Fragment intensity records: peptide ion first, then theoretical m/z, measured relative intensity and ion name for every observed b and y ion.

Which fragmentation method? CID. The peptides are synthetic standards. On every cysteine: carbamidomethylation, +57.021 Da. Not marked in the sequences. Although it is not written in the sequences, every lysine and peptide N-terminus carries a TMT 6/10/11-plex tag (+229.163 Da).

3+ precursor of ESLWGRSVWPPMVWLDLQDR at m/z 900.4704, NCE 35
359.213 [5] = b1+
418.204 [3] = y3+
446.245 [6] = b2+
473.243 [7] = y7++
479.769 [8] = b6++
523.285 [6] = b7++
531.289 [62] = y4+
559.329 [14] = b3+
572.819 [10] = b8++
588.298 [1] = y9++
636.824 [6] = y10++
646.315 [9] = y5+
665.859 [34] = b9++
685.350 [38] = y11++
714.385 [21] = b10++
745.408 [8] = b4+
759.400 [11] = y6+
762.912 [9] = b11++
778.390 [8] = y12++
802.430 [6] = b5+
828.432 [33] = b12++
871.440 [5] = y14++
877.966 [42] = b13++
945.479 [19] = y7+
949.491 [4] = y15++
958.531 [5] = b6+
971.006 [20] = b14++
978.001 [6] = y16++
1027.548 [13] = b15++
1044.547 [11] = y8+
1045.563 [8] = b7+
1071.041 [10] = y17++
1085.061 [100] = b16++
1127.583 [11] = y18++
1141.603 [5] = b17++
1144.631 [10] = b8+
1171.099 [21] = y19++
1175.588 [6] = y9+
1205.633 [2] = b18++
1263.146 [39] = b19++
1272.641 [61] = y10+
1330.711 [39] = b9+
1369.693 [24] = y11+
1427.763 [1] = b10+
1555.773 [3] = y12+
1655.857 [2] = b12+
1741.873 [2] = y14+
1754.925 [2] = b13+

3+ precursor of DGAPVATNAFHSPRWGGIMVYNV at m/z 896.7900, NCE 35
345.197 [11] = b1+
395.193 [6] = y3+
402.219 [3] = b2+
473.256 [14] = b3+
625.301 [6] = y5+
646.334 [6] = y11++
655.838 [57] = b11++
669.377 [14] = b5+
689.850 [9] = y12++
699.354 [71] = b12++
738.385 [9] = y6+
740.414 [20] = b6+
747.881 [6] = b13++
758.380 [14] = y13++
795.407 [9] = y7+
825.931 [23] = b14++
831.914 [17] = y14++
841.462 [11] = b7+
852.428 [91] = y8+
867.433 [29] = y15++
918.971 [6] = b15++
947.482 [11] = b16++
955.505 [11] = b8+
974.978 [6] = y17++
975.992 [6] = b17++
1010.497 [6] = y18++
1026.542 [26] = b9+
1032.534 [51] = b18++
1038.508 [6] = y9+
1060.031 [6] = y19++
1098.055 [71] = b19++
1108.557 [6] = y20++
1147.589 [100] = b20++
1172.586 [14] = y22++
1173.610 [54] = b10+
1194.609 [3] = y10+
1229.120 [46] = b21++
1291.662 [34] = y11+
1310.669 [3] = b11+
1378.694 [43] = y12+
1515.753 [6] = y13+
1662.821 [3] = y14+

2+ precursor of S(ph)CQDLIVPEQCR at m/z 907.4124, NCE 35
397.169 [3] = b1+
463.208 [9] = y3+
557.199 [4] = b2+
565.287 [1] = y9++
592.251 [1] = y4+
629.316 [3] = y10++
685.258 [4] = b3+
689.304 [100] = y5+
788.372 [34] = y6+
800.285 [25] = b4+
913.369 [5] = b5+
1014.540 [35] = y8+
1026.453 [25] = b6+
1125.521 [54] = b7+
1129.567 [4] = y9+
1257.626 [2] = y10+
1351.617 [3] = b9+
1417.656 [6] = y11+
1639.706 [2] = b11+

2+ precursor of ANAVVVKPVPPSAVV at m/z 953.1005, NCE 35
301.207 [3] = b1+
415.250 [6] = b2+
472.277 [2] = y5+
486.287 [11] = b3+
569.329 [85] = y6+
570.879 [42] = b7++
585.356 [21] = b4+
619.405 [6] = b8++
660.926 [1] = y11++
668.939 [100] = b9++
684.424 [23] = b5+
717.466 [3] = b10++
765.451 [11] = y8+
765.992 [5] = b11++
783.493 [23] = b6+
809.508 [19] = b12++
845.027 [58] = b13++
894.561 [53] = b14++
1122.708 [21] = y9+
1140.750 [53] = b7+
1221.777 [11] = y10+
1237.803 [5] = b8+
1320.845 [11] = y11+
1336.872 [91] = b9+
1419.914 [3] = y12+
1490.951 [1] = y13+
1604.994 [2] = y14+

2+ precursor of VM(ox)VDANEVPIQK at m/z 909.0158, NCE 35
329.239 [8] = b1+
376.276 [11] = y1+
476.274 [4] = b2+
504.334 [13] = y2+
575.342 [3] = b3+
617.418 [2] = y3+
690.369 [19] = b4+
714.471 [100] = y4+
761.406 [3] = b5+
813.540 [20] = y5+
875.449 [5] = b6+
942.582 [7] = y6+
1004.492 [19] = b7+
1056.625 [8] = y7+
1103.560 [35] = b8+
1127.662 [36] = y8+
1242.689 [11] = y9+
1313.697 [4] = b10+
1341.758 [5] = y10+
1441.756 [3] = b11+
1488.793 [4] = y11+

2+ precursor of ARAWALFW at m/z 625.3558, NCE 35
205.097 [8] = y1+
301.207 [2] = b1+
352.166 [18] = y2+
357.716 [3] = b4++
393.235 [12] = b5++
449.777 [26] = b6++
457.308 [4] = b2+
465.250 [9] = y3+
475.256 [1] = y7++
523.311 [100] = b7++
528.346 [3] = b3+
536.287 [2] = y4+
714.425 [4] = b4+
785.462 [10] = b5+
898.546 [38] = b6+
949.504 [1] = y7+
1045.615 [19] = b7+

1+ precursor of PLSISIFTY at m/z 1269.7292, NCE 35
440.307 [1] = b2+
527.339 [4] = b3+
640.423 [5] = b4+
727.455 [6] = b5+
840.539 [6] = b6+
987.608 [11] = b7+
1088.655 [100] = b8+

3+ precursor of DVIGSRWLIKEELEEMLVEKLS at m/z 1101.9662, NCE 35
345.197 [14] = b1+
444.266 [7] = b2+
557.350 [7] = b3+
576.392 [26] = y3+
614.371 [9] = b4+
701.403 [7] = b5+
705.434 [19] = y4+
710.402 [2] = y10++
774.923 [5] = y11++
804.503 [26] = y5+
814.008 [14] = b10++
839.445 [16] = y12++
857.504 [7] = b6+
878.530 [40] = b11++
917.587 [28] = y6+
943.051 [81] = b12++
999.593 [47] = b13++
1018.073 [19] = y13++
1043.583 [14] = b7+
1048.627 [91] = y7+
1064.114 [51] = b14++
1074.615 [100] = y14++
1128.636 [72] = b15++
1156.668 [5] = b8+
1177.670 [28] = y8+
1194.156 [56] = b16++
1224.197 [5] = y16++
1250.698 [72] = b17++
1269.752 [9] = b9+
1300.232 [49] = b18++
1306.713 [12] = y9+
1345.764 [2] = y18++
1364.753 [33] = b19++
1419.797 [21] = y10+
1480.351 [14] = y21++
1543.382 [9] = b20++
1548.839 [9] = y11+